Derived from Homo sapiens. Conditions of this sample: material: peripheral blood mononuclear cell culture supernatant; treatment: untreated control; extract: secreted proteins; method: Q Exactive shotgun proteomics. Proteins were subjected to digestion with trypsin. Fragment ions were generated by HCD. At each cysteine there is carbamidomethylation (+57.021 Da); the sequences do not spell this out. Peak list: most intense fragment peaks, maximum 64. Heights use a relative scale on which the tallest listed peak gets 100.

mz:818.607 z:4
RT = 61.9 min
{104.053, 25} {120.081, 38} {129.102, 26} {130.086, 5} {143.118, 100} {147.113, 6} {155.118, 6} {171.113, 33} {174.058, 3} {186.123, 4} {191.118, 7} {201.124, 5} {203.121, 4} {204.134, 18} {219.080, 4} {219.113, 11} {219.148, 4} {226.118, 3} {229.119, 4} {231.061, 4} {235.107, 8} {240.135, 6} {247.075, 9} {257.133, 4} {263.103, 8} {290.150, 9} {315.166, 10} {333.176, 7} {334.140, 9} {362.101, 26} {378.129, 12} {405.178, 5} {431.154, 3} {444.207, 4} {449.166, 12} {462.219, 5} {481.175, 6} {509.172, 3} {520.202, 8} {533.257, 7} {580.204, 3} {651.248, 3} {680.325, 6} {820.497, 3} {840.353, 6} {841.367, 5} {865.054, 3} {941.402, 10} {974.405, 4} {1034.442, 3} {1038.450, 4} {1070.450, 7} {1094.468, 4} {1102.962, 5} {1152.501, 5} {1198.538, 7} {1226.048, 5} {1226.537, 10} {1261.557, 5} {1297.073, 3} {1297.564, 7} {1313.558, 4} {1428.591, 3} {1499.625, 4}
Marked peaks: y1 +K at 147.113; y2 +G at 204.134; y3 +E at 333.176; y4 +E at 462.219; y5 +A at 533.257; y6 +F at 680.325; y7 +C at 840.353; y8 +T at 941.402; y9 +E at 1070.450; y10 +K at 1198.538; y11 +D at 1313.558; y12 +D at 1428.591; y13 +A at 1499.625; y16(2+) +CCK at 974.405; y17(2+) +K at 1038.450; y18(2+) +E at 1102.962; y19(2+) +V at 1152.501; y20(2+) +F at 1226.048; y21(2+) +A at 1261.557; y21(3+) at 841.367; y22(2+) +A at 1297.073; y22(3+) at 865.054; y26(3+) at 1034.442; b2 +AV at 171.113; y1-H2O at 129.102; y1-NH3 at 130.086; y2-H2O at 186.123; y3-H2O at 315.166; y4-H2O at 444.207; y18-NH3(2+) at 1094.468; a2 at 143.118; internal-FA-CO at 191.118; internal-VE-CO at 201.124; internal-MD-CO at 219.080; internal-FA at 219.113; internal-VE at 229.119; internal-DD at 231.061; internal-DF-CO at 235.107; internal-MD at 247.075; internal-DF at 263.103; internal-FAA at 290.150; internal-DFA at 334.140; internal-MDD at 362.101; internal-DDF at 378.129; internal-DFAA at 405.178; internal-KCC at 449.166; internal-MDDF at 509.172; internal-CCKA at 520.202; immonium M at 104.053; immonium F at 120.081; y22(2+) M+1 at 1297.564
Rank 1: AVMDDFAAFVEKCCKADDKETCFAEEGK
Estimated probability: 99%
Share of listed intensity explained: 90% | Protein's organism: Homo sapiens | Neutral mass: 3270.399 Da | Residues whose order the peaks leave open: A1-V2, M3-F6, C13-K15